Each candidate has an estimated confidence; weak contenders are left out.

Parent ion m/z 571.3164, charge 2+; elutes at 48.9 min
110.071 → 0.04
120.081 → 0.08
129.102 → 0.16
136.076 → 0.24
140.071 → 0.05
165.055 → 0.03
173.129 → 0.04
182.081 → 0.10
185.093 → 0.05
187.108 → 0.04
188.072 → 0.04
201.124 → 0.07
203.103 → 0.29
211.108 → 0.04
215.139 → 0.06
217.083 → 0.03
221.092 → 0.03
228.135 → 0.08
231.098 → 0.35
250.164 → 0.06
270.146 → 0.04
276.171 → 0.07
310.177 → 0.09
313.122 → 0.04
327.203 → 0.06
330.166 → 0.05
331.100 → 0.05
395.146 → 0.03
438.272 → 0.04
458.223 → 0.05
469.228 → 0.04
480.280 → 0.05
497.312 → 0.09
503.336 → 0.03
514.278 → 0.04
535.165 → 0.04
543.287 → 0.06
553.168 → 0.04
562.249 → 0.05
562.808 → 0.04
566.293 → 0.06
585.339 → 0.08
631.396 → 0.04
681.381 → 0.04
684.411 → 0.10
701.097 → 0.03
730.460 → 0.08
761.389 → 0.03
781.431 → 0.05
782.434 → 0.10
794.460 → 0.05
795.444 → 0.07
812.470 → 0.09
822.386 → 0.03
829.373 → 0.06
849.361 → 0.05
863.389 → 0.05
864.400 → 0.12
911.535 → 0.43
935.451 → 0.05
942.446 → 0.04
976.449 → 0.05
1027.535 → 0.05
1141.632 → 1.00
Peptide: TEVQVFKKY
Estimated probability: 99%
Mods: none
Formula: C54H84N12O15
Monoisotopic mass: 1140.6179 Da
Precursor error: +0.3 ppm
Explained intensity: 56%
Bond coverage: 7 of 8
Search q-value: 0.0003
Taxon: Homo sapiens
Measured neutral mass: 1140.618 Da
Residues the ladder does not order: T1-E2
Identified fragments:
110.071 → 0.04 (?)
120.081 → 0.08 (immonium F)
129.102 → 0.16 (?)
136.076 → 0.24 (immonium Y)
140.071 → 0.05 (?)
165.055 → 0.03 (?)
173.129 → 0.04 (?)
182.081 → 0.10 (y(1))
185.093 → 0.05 (?)
187.108 → 0.04 (?)
188.072 → 0.04 (?)
201.124 → 0.07 (?)
203.103 → 0.29 (a(2))
211.108 → 0.04 (?)
215.139 → 0.06 (?)
217.083 → 0.03 (?)
221.092 → 0.03 (?)
228.135 → 0.08 (?)
231.098 → 0.35 (b(2))
250.164 → 0.06 (?)
270.146 → 0.04 (?)
276.171 → 0.07 (?)
310.177 → 0.09 (y(2))
313.122 → 0.04 (?)
327.203 → 0.06 (VQV internal)
330.166 → 0.05 (b(3))
331.100 → 0.05 (?)
395.146 → 0.03 (?)
438.272 → 0.04 (y(3))
458.223 → 0.05 (b(4))
469.228 → 0.04 (?)
480.280 → 0.05 (?)
497.312 → 0.09 (?)
503.336 → 0.03 (VFKK internal)
514.278 → 0.04 (?)
535.165 → 0.04 (?)
543.287 → 0.06 (?)
553.168 → 0.04 (?)
562.249 → 0.05 (?)
562.808 → 0.04 (prec-NH3(2+))
566.293 → 0.06 (?)
585.339 → 0.08 (y(4))
631.396 → 0.04 (?)
681.381 → 0.04 (?)
684.411 → 0.10 (y(5))
701.097 → 0.03 (?)
730.460 → 0.08 (?)
761.389 → 0.03 (?)
781.431 → 0.05 (?)
782.434 → 0.10 (?)
794.460 → 0.05 (?)
795.444 → 0.07 (y(6)-NH3)
812.470 → 0.09 (y(6))
822.386 → 0.03 (?)
829.373 → 0.06 (?)
849.361 → 0.05 (?)
863.389 → 0.05 (?)
864.400 → 0.12 (?)
911.535 → 0.43 (y(7))
935.451 → 0.05 (?)
942.446 → 0.04 (?)
976.449 → 0.05 (?)
1027.535 → 0.05 (?)
1141.632 → 1.00 (prec)

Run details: The specimen is from Homo sapiens. The sample: material: primary tumor tissue (large intestine); clinical group: colorectal adenocarcinoma; extract: HLA class I peptides (W6/32 immunoprecipitation). The workflow contained no protease digestion step. Spectrometer: Orbitrap Ascend.